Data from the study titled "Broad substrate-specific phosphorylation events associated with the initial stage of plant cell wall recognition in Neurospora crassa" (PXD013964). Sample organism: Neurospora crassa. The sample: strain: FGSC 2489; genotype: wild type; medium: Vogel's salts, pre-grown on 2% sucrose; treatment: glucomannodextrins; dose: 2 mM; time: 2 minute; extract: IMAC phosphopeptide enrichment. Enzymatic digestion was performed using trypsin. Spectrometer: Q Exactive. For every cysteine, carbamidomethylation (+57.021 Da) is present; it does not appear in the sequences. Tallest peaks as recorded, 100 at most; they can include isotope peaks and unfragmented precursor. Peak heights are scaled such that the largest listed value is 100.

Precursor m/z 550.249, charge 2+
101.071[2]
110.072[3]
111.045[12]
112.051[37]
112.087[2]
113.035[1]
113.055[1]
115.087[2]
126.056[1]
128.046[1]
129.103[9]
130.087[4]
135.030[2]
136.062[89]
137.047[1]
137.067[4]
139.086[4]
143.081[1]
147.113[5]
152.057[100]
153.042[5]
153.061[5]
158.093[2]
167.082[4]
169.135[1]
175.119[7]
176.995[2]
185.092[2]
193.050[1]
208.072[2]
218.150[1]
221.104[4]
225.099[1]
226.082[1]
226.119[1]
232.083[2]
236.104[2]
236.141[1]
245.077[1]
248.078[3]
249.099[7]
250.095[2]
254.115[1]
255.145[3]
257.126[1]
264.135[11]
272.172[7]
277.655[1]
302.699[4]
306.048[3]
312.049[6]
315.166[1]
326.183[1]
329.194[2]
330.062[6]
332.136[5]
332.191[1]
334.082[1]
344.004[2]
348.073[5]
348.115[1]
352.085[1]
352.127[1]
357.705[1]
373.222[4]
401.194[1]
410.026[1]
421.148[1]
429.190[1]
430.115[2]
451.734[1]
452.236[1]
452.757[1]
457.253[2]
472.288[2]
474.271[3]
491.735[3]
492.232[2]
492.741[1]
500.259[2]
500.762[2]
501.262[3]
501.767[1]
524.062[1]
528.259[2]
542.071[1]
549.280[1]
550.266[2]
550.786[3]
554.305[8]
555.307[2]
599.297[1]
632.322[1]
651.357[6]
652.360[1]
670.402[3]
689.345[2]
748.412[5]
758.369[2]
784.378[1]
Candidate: (pyro)-QHT(ph)PVAANAK
Assignment confidence: 0.80
Close rivals: none
Measured neutral mass: 1098.483 Da
Peak assignments: 101.07: Q immonium, 110.07: H immonium, 129.10: y_1-H2O, 130.09: y_1-NH3, 147.11: y_1, 218.15: y_2, 221.10: a_2, 249.10: b_2, 315.17: y_3-NH3, 332.14: b_3-H3PO4, 332.19: y_3, 429.19: b_4-H3PO4, 430.12: b_3, 474.27: y_5, 501.26: parent-H3PO4(2+), 501.77: parent-H3PO4(2+) isotope, 528.26: b_5-H3PO4, 599.30: b_6-H3PO4, 670.40: y_7, 784.38: b_8-H3PO4